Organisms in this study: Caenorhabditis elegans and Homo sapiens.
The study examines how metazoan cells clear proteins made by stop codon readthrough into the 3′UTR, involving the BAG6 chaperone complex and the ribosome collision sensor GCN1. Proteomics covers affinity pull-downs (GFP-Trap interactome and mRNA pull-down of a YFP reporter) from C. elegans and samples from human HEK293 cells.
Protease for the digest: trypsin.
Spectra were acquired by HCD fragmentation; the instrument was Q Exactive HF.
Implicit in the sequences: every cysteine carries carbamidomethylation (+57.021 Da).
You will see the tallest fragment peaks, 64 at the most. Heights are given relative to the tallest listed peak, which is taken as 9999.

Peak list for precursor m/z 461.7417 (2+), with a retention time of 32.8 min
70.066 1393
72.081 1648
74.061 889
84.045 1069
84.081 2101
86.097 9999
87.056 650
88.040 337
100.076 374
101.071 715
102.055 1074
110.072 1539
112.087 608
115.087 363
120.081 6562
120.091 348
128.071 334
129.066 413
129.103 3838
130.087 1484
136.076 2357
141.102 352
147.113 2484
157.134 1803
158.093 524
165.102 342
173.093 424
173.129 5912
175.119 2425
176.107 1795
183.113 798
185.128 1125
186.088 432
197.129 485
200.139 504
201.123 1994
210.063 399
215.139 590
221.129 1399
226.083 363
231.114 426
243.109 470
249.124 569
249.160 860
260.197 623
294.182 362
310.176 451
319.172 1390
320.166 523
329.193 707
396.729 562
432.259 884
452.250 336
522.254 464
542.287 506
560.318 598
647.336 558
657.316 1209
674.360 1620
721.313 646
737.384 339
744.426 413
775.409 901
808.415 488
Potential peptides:
  FTNQLGSR | 0.99
Modifications: none
Formula: C39H63N13O13
Share of listed intensity explained: 40%
Neutral mass: 921.469 Da
Order not fixed by the main ion series: G6-S7
Peak assignments: 74.061 imm T | 84.045 imm Q-NH3 | 86.097 imm L/I | 87.056 imm N | 101.071 imm Q | 112.087 imm R-NH3 | 120.081 imm F | 158.093 y1-NH3 | 175.119 y1 | 221.129 a2 | 231.114 b2-H2O | 249.124 b2 | 319.172 y3 | 432.259 y4 | 560.318 y5 | 674.360 y6 | 775.409 y7